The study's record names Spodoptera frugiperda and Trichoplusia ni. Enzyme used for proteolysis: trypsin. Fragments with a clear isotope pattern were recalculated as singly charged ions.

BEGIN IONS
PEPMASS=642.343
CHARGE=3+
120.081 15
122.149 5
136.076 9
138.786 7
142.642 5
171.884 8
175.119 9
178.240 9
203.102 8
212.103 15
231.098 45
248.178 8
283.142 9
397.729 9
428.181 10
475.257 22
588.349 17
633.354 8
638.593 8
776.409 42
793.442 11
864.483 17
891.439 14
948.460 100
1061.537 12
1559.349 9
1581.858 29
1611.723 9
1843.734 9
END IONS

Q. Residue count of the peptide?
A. Residues: 20.

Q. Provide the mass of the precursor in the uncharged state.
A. From (m/z − 1.00728) × 3 we get 1924.007 Da.

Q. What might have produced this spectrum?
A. TEIPPALAALGDGMITAGAR, 99%

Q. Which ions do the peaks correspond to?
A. 175.119 (y_1) | 203.102 (a_2) | 231.098 (b_2) | 475.257 (y_5) | 588.349 (y_6) | 776.409 (y_8) | 793.442 (b_8) | 864.483 (b_9) | 891.439 (y_9) | 948.460 (y_10) | 1061.537 (y_11) | 1581.858 (y_17)